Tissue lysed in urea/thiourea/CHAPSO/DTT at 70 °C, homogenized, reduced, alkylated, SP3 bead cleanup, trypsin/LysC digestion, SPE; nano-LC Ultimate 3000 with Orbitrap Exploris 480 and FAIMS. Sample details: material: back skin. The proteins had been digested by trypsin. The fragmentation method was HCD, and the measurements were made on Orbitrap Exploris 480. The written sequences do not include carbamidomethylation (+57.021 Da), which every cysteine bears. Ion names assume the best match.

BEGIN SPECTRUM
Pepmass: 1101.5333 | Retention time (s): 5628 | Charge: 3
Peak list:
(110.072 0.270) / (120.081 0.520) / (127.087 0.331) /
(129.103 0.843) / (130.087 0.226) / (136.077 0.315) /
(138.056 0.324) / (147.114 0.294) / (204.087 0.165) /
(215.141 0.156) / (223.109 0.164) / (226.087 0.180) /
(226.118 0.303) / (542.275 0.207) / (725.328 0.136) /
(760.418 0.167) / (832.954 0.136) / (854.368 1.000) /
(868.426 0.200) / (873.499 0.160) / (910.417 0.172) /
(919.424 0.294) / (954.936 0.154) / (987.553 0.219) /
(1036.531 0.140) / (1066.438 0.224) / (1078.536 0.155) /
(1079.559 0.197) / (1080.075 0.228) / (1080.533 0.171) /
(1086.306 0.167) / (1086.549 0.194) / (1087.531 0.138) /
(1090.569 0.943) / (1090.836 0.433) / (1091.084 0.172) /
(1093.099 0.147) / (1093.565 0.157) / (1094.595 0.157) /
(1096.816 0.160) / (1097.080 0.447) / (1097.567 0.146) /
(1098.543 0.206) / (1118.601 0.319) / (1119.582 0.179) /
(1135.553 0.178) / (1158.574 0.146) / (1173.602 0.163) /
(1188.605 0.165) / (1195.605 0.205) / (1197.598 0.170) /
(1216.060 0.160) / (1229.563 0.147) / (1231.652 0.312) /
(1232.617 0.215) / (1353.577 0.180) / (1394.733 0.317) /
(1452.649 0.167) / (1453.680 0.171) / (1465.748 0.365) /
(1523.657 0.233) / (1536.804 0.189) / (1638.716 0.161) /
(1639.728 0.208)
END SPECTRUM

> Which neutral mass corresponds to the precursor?
3301.578 Da, calculated as (m/z − 1.00728) × 3.

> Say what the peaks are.
y1: 147.114
y7: 760.418
y8: 873.499
y9: 987.553
y10: 1118.601
y11: 1231.652
y12: 1394.733
y13: 1465.748
y14: 1536.804
y15(2+): 832.954
y20(2+): 1090.569
y27(2+): 1453.680
b6: 725.328
b7: 854.368
b9: 1066.438
b12: 1353.577
b13: 1452.649
b14: 1523.657
b15: 1638.716
b17(2+): 919.424
b18(2+): 954.936
y1-H2O: 129.103
y1-NH3: 130.087
b17-H2O(2+): 910.417
immonium Y: 136.077
b15 M+1: 1639.728

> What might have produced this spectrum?
[-17.0265]-QREEQAEPDGTEVADKAAYLMNLNSADLLK
Certainty: secure